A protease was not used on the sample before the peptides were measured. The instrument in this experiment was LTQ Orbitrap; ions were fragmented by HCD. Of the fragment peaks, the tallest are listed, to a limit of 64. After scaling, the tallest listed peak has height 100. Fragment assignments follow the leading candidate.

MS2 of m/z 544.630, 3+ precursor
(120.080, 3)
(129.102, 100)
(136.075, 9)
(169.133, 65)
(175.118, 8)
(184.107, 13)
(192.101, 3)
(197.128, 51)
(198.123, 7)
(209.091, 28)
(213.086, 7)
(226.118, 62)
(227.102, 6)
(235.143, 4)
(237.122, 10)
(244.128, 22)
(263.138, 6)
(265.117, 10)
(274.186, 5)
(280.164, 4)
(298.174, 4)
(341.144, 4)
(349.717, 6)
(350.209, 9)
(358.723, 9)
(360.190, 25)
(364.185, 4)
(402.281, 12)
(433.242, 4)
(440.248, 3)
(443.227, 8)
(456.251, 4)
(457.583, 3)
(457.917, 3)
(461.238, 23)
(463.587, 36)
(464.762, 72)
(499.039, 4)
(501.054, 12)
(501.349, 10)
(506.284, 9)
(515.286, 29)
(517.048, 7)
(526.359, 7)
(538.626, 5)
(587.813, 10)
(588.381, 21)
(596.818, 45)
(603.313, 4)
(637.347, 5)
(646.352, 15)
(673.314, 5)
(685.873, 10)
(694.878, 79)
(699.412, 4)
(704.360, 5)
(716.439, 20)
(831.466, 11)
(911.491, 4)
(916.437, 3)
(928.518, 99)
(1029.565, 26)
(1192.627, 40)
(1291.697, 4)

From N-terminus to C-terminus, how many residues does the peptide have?
Number of residues: 14.

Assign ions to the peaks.
m/z 175.118: y1 +R
m/z 274.186: y2 +V
m/z 402.281: y3 +K
m/z 501.349: y4 +V
m/z 588.381: y5 +S
m/z 716.439: y6 +Q
m/z 358.723: y6++
m/z 831.466: y7 +D
m/z 928.518: y8 +P
m/z 464.762: y8++
m/z 1029.565: y9 +T
m/z 515.286: y9++
m/z 1192.627: y10 +Y
m/z 596.818: y10++
m/z 1291.697: y11 +V
m/z 646.352: y11++
m/z 694.878: y12++ +P
m/z 463.587: y12+++
m/z 244.128: b2 +DK
m/z 440.248: b4 +PV
m/z 603.313: b5 +Y
m/z 704.360: b6 +T
m/z 916.437: b8 +PD
m/z 699.412: y6-NH3
m/z 349.717: y6-H2O++
m/z 350.209: y6-NH3++
m/z 911.491: y8-NH3
m/z 456.251: y8-NH3++
m/z 506.284: y9-H2O++
m/z 587.813: y10-H2O++
m/z 637.347: y11-H2O++
m/z 685.873: y12-H2O++
m/z 226.118: b2-H2O
m/z 227.102: b2-NH3
m/z 538.626: precursor-H2O+++
m/z 169.133: internal PV-CO
m/z 197.128: internal PV
m/z 213.086: internal PD
m/z 235.143: internal VY-CO
m/z 237.122: internal YT-CO
m/z 263.138: internal VY
m/z 265.117: internal YT
m/z 341.144: internal PDQ
m/z 360.190: internal PVY
m/z 364.185: internal VYT
m/z 461.238: internal PVYT
m/z 673.314: internal PVYTPD
m/z 136.075: imm(Y)

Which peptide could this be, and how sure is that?
DKPVYTPDQSVKVR
Posterior probability: 0.99
Competing matches: none found